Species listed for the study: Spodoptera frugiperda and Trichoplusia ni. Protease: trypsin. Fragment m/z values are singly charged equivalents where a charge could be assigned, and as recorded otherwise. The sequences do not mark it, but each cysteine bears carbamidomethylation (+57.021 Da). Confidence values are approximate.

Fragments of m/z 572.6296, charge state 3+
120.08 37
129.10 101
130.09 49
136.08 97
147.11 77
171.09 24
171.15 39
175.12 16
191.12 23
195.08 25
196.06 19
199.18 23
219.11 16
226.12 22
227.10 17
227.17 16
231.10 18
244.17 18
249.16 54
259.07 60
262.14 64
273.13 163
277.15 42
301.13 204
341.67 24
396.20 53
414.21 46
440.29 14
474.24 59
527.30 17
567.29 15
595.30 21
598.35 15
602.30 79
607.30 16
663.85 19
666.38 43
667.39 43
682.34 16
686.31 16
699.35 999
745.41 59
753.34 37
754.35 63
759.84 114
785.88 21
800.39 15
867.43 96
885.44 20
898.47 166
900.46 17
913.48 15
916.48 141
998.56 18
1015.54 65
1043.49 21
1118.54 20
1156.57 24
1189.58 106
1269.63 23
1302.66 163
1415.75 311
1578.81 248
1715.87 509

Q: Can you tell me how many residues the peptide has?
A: A total of 14 residues.

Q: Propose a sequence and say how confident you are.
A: HYILATQDRDLQDK [almost certain]

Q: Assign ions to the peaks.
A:
129.10	y1-18
130.09	y1-17
136.08	immonium Y
147.11	y1
262.14	y2
273.13	a2
301.13	b2
396.20	b3-18
414.21	b3
527.30	b4
595.30	y10(2+)
598.35	b5
607.30	b10(2+)
663.85	b11(2+)
1118.54	y9
1189.58	y10
1302.66	y11
1415.75	y12
1578.81	y13
1715.87	p